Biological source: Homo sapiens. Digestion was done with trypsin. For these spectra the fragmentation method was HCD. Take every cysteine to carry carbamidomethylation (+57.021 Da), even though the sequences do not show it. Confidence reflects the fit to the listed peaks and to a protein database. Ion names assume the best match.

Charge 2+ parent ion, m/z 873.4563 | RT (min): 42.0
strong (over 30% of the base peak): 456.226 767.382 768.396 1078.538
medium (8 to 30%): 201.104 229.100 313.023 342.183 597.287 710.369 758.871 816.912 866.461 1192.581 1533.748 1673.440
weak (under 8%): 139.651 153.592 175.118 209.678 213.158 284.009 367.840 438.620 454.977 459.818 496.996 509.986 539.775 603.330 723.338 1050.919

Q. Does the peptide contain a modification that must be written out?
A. No, nothing to report.

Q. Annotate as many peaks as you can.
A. {"y1": 175.118, "y5": 597.287, "y6": 710.369, "y8": 866.461, "y10": 1078.538, "y10^2+": 539.775, "y11": 1192.581, "y14": 1533.748, "y14^2+": 767.382, "y15^2+": 816.912, "b2": 213.158, "y14-NH3^2+": 758.871, "PM-CO internal": 201.104, "PM internal": 229.100, "PML internal": 342.183, "PMLN internal": 456.226}

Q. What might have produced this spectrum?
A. IVPMLNPDGVINGNHR
Match confidence: confident
Close rivals: none close

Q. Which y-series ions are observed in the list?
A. y1, y5, y6, y8, y10, y11, y14 and y15.

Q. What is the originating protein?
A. Cytosolic carboxypeptidase 1 (AGTPBP1, Q9UPW5), residues 955 to 970.

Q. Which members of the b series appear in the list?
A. b2.

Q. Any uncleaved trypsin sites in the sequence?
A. No site was missed.